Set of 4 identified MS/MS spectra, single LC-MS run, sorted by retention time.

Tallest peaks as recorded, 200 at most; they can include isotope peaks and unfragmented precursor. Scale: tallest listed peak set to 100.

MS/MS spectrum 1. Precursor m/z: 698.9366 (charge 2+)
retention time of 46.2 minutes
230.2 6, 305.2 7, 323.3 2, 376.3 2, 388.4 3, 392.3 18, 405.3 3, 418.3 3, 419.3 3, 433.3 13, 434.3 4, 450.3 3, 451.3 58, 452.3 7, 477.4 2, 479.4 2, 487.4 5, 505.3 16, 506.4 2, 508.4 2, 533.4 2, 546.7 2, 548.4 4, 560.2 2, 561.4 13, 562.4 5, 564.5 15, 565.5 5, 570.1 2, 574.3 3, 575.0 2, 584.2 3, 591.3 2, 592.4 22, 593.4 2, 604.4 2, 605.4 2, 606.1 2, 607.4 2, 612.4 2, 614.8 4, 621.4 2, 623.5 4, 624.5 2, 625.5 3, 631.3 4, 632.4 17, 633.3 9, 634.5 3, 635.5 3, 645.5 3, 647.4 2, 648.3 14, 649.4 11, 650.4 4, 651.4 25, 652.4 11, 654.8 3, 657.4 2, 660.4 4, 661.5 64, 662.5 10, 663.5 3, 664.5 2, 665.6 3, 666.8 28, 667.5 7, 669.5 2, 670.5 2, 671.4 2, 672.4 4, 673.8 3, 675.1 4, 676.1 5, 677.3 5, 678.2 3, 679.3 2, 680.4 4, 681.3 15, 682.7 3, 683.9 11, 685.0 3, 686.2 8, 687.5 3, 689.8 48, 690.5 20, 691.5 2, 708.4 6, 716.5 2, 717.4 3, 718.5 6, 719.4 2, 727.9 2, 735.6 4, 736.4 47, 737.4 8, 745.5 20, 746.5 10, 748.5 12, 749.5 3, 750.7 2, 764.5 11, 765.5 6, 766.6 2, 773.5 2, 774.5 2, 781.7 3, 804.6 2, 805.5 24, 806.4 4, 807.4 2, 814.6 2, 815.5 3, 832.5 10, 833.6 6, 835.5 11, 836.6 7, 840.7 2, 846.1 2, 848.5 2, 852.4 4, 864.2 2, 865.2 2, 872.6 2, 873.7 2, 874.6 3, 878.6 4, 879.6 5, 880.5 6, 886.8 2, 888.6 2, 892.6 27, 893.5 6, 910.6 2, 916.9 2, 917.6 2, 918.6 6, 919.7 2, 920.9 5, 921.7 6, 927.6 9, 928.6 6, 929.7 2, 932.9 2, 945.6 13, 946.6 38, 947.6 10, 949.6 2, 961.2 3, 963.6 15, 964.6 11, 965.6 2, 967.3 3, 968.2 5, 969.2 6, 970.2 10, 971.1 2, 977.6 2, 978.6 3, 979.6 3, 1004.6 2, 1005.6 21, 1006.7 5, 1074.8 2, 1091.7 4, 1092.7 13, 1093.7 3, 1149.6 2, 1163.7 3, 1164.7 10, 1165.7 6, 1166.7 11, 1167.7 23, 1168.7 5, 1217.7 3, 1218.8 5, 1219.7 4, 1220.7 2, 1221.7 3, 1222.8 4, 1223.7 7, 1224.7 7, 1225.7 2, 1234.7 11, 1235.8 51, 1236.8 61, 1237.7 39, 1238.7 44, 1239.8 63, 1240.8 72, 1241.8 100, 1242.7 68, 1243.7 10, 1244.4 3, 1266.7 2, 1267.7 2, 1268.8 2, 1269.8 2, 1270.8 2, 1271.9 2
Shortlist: {"(+304.21)-SLSGSPLK(+304.21)": "99%"}
Mods: a TMTpro tag on the N-terminus and a TMTpro tag on K8; Cleavages seen: 6 of 7
What each peak is: 661.5: y3, 451.3: y1, 689.8: prec-H2O++, 736.4: b5, 946.6: b7, 892.6: y6, 805.5: y5, 592.4: b3, 1005.6: y7, 392.3: b1, 505.3: b2, 564.5: y2 or a3, 433.3: y1-H2O, 748.5: y4, 947.6: b7 13C, 662.5: y3 13C, 737.4: b5 13C, 452.3: y1 13C, 718.5: b5-H2O, 893.5: y6 13C, 487.4: b2-H2O, 1006.7: y7 13C, 806.4: y5 13C, 874.6: y6-H2O, 815.5: b6-H2O, 749.5: y4 13C, 477.4: a2, 593.4: b3 13C, 506.4: b2 13C, 719.4: b5-H2O 13C

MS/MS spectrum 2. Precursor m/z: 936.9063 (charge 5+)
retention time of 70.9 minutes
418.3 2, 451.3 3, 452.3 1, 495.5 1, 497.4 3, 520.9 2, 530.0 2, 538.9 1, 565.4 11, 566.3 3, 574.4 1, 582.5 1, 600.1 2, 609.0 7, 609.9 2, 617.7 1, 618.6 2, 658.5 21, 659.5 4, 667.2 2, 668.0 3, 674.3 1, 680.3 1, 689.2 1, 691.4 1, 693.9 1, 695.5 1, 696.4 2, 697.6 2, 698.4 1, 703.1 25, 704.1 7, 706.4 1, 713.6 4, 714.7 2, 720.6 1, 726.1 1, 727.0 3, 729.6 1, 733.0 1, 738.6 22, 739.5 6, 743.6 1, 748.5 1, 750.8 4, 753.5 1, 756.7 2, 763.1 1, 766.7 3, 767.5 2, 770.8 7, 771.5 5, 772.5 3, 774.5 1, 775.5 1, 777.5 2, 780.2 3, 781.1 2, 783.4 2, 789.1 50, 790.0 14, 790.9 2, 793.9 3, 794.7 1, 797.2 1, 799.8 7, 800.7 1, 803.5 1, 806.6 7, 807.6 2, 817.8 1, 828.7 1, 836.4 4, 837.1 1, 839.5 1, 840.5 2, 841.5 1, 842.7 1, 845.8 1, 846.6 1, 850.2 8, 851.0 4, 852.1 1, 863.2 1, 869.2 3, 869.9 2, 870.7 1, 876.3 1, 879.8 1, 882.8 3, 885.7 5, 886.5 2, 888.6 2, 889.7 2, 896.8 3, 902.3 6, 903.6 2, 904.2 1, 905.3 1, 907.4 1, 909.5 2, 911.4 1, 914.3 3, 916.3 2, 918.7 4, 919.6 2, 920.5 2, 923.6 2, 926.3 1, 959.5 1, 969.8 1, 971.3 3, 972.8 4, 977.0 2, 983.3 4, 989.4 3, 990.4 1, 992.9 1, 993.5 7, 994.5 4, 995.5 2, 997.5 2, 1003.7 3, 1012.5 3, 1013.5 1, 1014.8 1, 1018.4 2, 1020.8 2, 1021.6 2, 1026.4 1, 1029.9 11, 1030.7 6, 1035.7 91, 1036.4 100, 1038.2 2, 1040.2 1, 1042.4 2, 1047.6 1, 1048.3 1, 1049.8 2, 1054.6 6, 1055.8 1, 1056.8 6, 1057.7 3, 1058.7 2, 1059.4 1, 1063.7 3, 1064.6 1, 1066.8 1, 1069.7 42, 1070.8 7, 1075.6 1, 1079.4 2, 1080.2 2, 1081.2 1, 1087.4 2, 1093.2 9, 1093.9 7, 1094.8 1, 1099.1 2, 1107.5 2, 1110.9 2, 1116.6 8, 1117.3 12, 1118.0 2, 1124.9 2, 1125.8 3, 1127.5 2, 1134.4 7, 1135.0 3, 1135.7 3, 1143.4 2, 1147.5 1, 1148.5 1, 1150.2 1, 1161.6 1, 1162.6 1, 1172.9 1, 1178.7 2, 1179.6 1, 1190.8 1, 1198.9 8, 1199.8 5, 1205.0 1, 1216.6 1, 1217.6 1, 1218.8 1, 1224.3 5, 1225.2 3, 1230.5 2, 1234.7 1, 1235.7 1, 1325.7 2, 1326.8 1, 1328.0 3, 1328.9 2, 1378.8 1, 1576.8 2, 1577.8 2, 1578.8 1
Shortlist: {"(+304.21)-IFPPETSASVAATPPPSTASAPAAVNSSASADK(+304.21)PLSNMK(+304.21)": "99%"}
Mods: a TMTpro tag on the N-terminus, a TMTpro tag on K33 and a TMTpro tag on K39; Cleavages seen: 10 of 38
What each peak is: 1035.7: y26+++, 789.1: b13++, 1069.7: y27+++, 703.1: b11++, 738.6: b12++, 658.5: b10-H2O++, 1029.9: y14++ or y26-H2O+++, 565.4: b2, 1093.2: y28+++, 850.2: y10++, 993.5: y6, 994.5: y6 13C, 451.3: y1, 566.3: b2 13C, 888.6: b5, 418.3: b1, 783.4: y4, 1576.8: b13, 1577.8: b13 13C, 452.3: y1 13C

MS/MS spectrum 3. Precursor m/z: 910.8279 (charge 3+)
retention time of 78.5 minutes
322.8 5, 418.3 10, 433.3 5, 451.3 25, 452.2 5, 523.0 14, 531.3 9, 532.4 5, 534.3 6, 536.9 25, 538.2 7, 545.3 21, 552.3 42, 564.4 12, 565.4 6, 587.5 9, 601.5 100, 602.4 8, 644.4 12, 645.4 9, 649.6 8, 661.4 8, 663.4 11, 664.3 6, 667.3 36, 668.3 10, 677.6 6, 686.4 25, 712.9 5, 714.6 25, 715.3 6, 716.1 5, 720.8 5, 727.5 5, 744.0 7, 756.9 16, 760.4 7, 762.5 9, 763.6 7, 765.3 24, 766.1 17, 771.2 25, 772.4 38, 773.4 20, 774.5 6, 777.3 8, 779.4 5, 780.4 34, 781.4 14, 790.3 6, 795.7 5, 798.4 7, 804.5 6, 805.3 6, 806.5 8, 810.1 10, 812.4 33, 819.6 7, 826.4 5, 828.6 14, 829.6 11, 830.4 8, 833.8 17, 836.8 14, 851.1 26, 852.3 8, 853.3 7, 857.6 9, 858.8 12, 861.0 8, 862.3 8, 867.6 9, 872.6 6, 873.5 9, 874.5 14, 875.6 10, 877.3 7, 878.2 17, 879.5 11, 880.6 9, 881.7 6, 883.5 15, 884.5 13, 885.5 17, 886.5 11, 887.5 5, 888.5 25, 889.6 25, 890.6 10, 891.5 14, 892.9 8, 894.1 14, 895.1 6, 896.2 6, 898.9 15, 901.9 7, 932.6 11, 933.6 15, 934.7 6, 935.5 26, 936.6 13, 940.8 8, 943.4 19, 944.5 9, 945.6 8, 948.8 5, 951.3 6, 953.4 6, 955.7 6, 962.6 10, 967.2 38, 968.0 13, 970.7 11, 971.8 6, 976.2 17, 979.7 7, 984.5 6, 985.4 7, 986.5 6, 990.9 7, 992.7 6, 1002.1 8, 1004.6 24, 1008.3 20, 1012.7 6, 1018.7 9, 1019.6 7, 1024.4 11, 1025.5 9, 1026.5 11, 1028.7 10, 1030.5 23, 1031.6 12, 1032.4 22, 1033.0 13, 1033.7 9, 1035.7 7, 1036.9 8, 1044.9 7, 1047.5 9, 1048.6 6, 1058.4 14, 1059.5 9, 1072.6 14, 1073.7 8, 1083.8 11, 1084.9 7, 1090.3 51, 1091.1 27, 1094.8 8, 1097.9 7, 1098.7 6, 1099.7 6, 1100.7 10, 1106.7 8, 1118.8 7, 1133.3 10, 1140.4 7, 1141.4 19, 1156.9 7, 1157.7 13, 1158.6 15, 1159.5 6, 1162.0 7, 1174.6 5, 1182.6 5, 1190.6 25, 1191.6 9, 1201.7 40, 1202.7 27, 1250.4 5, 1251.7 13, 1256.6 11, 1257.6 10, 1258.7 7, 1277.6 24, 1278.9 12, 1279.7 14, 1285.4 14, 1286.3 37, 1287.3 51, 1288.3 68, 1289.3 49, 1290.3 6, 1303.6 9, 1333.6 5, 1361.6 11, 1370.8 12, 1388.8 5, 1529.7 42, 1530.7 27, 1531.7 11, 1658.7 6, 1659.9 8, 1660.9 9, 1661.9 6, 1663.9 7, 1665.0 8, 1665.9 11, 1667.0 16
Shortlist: {"(+304.21)-LLIQYHEPELC(+57.02)SYLDTK(+304.21)": "99%"}
Mods: a TMTpro tag on the N-terminus, carbamidomethylation on C11 and a TMTpro tag on K17; Cleavages seen: 14 of 16
What each peak is: 601.5: b7++, 1090.3: b15++, 552.3: y2, 1529.7: y10, 1201.7: b7, 967.2: b13-H2O++, 667.3: y3, 780.4: y4, 1530.7: y10 13C, 1202.7: b7 13C, 851.1: b11++, 935.5: b5, 451.3: y1, 714.6: b9++, 536.9: b6++, 771.2: b10++, 1190.6: y7, 765.3: y10++, 1030.5: y6, 1032.4: b14++, 943.4: y5, 976.2: b13++, 781.4: y4 13C, 1072.6: b6, 936.6: b5 13C, 1031.6: y6 13C, 644.4: b3, 418.3: b1, 668.3: y3 13C, 1100.7: y15++, 531.3: b2, 1191.6: y7 13C, 944.5: y5 13C, 1303.6: y8, 1073.7: b6 13C, 1658.7: y11, 534.3: y2-H2O, 452.2: y1 13C, 433.3: y1-H2O

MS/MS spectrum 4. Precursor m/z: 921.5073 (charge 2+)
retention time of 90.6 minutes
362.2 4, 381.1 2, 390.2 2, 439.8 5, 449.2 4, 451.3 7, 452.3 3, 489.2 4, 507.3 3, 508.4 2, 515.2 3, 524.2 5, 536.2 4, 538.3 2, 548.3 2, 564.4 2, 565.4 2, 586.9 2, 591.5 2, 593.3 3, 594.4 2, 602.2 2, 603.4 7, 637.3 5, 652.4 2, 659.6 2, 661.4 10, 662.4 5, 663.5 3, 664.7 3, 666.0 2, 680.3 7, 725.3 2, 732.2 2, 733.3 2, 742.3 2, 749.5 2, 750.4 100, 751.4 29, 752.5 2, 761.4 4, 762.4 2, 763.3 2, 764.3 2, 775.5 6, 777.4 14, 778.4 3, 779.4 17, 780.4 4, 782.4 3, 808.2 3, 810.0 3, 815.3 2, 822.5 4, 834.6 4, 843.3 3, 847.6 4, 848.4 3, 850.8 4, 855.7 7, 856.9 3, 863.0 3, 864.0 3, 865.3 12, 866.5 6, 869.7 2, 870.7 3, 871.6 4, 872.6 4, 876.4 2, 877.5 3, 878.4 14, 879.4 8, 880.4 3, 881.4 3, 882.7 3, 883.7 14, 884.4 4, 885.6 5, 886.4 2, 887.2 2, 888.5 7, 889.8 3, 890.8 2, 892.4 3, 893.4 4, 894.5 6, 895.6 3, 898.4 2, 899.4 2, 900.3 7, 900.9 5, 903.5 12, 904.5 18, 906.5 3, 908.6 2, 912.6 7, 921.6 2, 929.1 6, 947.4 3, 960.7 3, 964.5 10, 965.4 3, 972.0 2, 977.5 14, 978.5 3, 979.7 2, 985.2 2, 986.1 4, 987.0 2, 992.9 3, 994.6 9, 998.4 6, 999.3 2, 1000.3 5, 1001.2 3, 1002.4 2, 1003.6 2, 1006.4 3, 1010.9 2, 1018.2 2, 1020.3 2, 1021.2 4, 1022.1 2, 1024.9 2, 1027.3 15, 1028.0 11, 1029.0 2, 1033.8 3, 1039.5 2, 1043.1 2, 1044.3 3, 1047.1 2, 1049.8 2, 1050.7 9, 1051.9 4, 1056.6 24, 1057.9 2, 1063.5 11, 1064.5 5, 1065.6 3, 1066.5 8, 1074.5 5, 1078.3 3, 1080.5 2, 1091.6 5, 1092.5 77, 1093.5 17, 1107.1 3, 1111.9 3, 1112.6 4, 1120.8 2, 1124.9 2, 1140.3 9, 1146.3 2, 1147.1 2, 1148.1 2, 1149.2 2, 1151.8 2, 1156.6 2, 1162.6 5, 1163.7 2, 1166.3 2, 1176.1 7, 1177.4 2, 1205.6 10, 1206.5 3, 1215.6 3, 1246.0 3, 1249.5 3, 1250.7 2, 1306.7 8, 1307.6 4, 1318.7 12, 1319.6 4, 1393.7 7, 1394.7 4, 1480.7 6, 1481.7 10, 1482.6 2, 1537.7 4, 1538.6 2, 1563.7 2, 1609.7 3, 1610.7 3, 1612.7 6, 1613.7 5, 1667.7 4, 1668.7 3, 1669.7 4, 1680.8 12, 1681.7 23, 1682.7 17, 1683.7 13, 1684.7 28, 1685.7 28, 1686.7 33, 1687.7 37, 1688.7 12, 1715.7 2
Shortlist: {"(+304.21)-GSSGSVVVDLLYWR": "99%"}
Mods: a TMTpro tag on the N-terminus; Cleavages seen: 13 of 13
What each peak is: 750.4: y5, 1092.5: b9, 751.4: y5 13C, 779.4: b6, 1093.5: b9 13C, 878.4: b7, 977.5: b8, 865.3: y6, 1318.7: b11, 1063.5: y8, 1481.7: b12, 964.5: y7, 1205.6: b10, 879.4: b7 13C, 1306.7: y11, 680.3: b5, 1393.7: y12, 1480.7: y13, 866.5: y6 13C, 524.2: y3, 637.3: y4, 1162.6: y9, 1074.5: b9-H2O, 1319.6: b11 13C, 1307.6: y11 13C, 1667.7: b13, 362.2: b1, 761.4: b6-H2O, 536.2: b3, 1394.7: y12 13C, 449.2: b2, 780.4: b6 13C, 965.4: y7 13C, 978.5: b8 13C, 1668.7: b13 13C, 1206.5: b10 13C, 947.4: y7-NH3, 593.3: b4, 1482.6: b12 13C, 733.3: y5-NH3, 1163.7: y9 13C, 762.4: b6-H2O 13C

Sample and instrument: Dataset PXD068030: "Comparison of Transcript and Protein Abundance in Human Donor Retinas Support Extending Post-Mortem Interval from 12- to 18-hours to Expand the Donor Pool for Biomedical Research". The sample is from Homo sapiens. Retina punches were lysed in SDS/TEAB by bead beating and sonication, then S-Trap trypsin digested and TMTpro 16-plex labelled. The mixture was split into 20 online high-pH fractions, then run on low-pH 140-min RP LC on an Orbitrap Eclipse with SPS-MS3. Conditions of this sample: material: retina (macular punch inferior to fovea); mixed in multiplex: post-mortem interval 12 h and 18 h, 7 donors; fraction: high pH fraction 31% acetonitrile. Digested with trypsin. Tandem mass spectra were obtained on Orbitrap Eclipse by means of CID fragmentation. Fragment masses are of low resolution, good to about 0.5 m/z.